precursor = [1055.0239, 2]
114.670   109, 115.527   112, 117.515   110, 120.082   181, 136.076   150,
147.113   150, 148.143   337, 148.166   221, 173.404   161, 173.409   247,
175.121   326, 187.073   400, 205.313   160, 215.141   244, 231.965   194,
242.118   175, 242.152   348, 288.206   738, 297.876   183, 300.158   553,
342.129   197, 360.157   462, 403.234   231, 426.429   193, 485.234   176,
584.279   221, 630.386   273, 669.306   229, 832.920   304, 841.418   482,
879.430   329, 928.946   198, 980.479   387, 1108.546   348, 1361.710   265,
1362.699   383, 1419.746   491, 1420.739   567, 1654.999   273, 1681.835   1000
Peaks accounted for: [(175.12, "y1"), (288.21, "y2"), (403.23, "y3"), (879.43, "y7"), (980.48, "y8"), (1108.55, "y9"), (1681.84, "y14"), (841.42, "y14++"), (187.07, "b2"), (300.16, "b3"), (215.14, "int LT"), (242.15, "int LQ"), (360.16, "int PFD"), (120.08, "immonium F")]
Top hit: DALQPFDLTQTNNTFDIR, probability 0.99
Calculated monoisotopic mass: 2108.0174 Da; Precursor mass error: +7.5 ppm; Intensity explained: 50%; Cleavages seen: 9 of 17; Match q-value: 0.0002; Order taken from the database: D1-A2, P5-T9, N12-F15

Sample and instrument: The protease here was trypsin. Precursors were fragmented using HCD; instrument: Orbitrap Fusion.